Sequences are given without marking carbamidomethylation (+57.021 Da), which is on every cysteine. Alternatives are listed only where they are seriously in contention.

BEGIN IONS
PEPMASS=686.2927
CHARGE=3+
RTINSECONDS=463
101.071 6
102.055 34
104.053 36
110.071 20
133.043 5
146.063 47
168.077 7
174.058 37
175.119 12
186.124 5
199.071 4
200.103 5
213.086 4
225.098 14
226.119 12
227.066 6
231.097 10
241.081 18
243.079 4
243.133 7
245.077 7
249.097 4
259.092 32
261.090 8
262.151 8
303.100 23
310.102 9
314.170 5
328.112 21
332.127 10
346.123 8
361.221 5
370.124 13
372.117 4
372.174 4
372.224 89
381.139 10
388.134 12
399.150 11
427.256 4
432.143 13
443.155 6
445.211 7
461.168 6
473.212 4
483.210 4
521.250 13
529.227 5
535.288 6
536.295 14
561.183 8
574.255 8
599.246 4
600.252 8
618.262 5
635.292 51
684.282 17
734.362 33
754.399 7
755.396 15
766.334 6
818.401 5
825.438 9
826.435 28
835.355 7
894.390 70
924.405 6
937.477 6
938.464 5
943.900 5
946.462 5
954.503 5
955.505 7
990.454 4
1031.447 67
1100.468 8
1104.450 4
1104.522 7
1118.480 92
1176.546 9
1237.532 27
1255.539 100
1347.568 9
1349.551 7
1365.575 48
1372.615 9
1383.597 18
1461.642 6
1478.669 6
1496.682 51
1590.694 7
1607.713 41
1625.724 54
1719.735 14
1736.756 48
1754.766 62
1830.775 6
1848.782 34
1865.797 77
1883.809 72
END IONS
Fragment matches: y(1) +R at 175.119 | y(2) +S at 262.151 | y(3) +V at 361.221 | y(4) +C at 521.250 | y(5) +N at 635.292 | y(6) +V at 734.362 | y(7) +C at 894.390 | y(8) +H at 1031.447 | y(9) +S at 1118.480 | y(10) +H at 1255.539 | y(11) +Q at 1383.597 | y(12) +L at 1496.682 | y(13) +E at 1625.724 | y(14) +E at 1754.766 | y(15) +E at 1883.809 | b(1) +[+42.0106]-M at 174.058 | b(2) +E at 303.100 | b(3) +E at 432.143 | b(4) +E at 561.183 | y(5)-NH3 at 618.262 | y(9)-H2O at 1100.468 | y(10)-H2O at 1237.532 | y(11)-H2O at 1365.575 | y(12)-H2O at 1478.669 | y(13)-H2O at 1607.713 | y(14)-H2O at 1736.756 | y(15)-H2O at 1865.797 | a(1) at 146.063 | internal HS at 225.098 | internal EE-CO at 231.097 | internal EE-H2O at 241.081 | internal EL at 243.133 | internal EE at 259.092 | internal EEE-H2O at 370.124 | internal EEL at 372.174 | internal EEE at 388.134 | Imm-Q at 101.071 | Imm-E at 102.055 | Imm-M at 104.053 | Imm-H at 110.071 | Imm-C(cam) at 133.043
Best hit: [+42.0106]-MEEELQHSHCVNCVSR
Estimated probability: 99%
Residues whose order the peaks leave open: none

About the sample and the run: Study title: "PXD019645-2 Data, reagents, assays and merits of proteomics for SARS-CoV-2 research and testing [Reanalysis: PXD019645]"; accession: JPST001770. Proteolytic enzyme: trypsin. Instrument: Orbitrap Fusion Lumos.